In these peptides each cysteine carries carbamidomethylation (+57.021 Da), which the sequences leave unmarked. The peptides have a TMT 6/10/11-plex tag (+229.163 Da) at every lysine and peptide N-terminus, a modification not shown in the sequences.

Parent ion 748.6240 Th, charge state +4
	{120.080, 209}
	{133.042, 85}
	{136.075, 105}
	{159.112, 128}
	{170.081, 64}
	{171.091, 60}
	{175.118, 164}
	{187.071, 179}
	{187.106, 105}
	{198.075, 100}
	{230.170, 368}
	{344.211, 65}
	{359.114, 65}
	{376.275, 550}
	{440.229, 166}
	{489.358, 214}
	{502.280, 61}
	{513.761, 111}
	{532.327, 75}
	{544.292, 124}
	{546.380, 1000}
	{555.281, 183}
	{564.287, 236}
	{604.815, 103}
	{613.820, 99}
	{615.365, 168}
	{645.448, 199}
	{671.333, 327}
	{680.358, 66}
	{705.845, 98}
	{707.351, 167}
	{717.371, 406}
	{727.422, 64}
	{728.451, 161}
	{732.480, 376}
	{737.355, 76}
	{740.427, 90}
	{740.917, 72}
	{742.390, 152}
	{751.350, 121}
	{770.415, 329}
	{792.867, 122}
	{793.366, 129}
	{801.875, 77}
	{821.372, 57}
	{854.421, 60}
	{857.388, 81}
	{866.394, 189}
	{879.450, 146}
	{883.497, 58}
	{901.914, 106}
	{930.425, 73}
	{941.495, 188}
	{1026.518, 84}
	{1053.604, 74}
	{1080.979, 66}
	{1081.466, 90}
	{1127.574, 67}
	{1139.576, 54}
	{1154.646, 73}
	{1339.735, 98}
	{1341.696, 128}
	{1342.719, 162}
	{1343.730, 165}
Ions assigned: y1 +K = 376.275; y2 +I = 489.358; y3 +G = 546.380; y4 +V = 645.448; y5 +S = 732.480; b3 +ANE = 544.292; b5 +PT = 742.390; b6 +H = 879.450; b6++ = 440.229; b7 +F = 1026.518; b7++ = 513.761; b8 +T = 1127.574; b8++ = 564.287; b9++ +V = 613.820; b10++ +D = 671.333; b11++ +C = 751.350; b12++ +T = 801.875; b13++ +E = 866.394; b14++ +A = 901.914; b15++ +G = 930.425; b8-H2O++ = 555.281; b9-H2O++ = 604.815; b12-H2O++ = 792.867; b12-NH3++ = 793.366; b13-H2O++ = 857.388; int VS-CO = 159.112; int GE = 187.071; int VS = 187.106; Imm-F = 120.080; Imm-C(cam) = 133.042; intact tag = 230.170
Best candidate: ANEPTHFTVDCTEAGEGDVSVGIK
Reliability: 0.99
Modified residues: only the fixed ones | Molecular formula: C122[13C]8H205N31[15N]2O45S | Error: -0.9 ppm | Cleavages seen: 17 of 23 | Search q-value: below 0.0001 | From protein: Filamin-B (FLNB, O75369) | Residues the ladder does not order: A1-E3, P4-T5, E16-V19

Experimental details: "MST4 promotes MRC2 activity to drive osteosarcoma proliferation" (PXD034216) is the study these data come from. Sampled organism(s): Homo sapiens. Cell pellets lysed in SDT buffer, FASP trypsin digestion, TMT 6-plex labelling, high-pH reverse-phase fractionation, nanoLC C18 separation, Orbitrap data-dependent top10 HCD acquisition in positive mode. Experimental condition: strain: SaOS-2; material: osteosarcoma cells; tmt mix: MST4 overexpression and empty vector control, three replicates each. The protein sample was treated with trypsin for digestion. Recorded with HCD fragmentation (instrument: Orbitrap Fusion).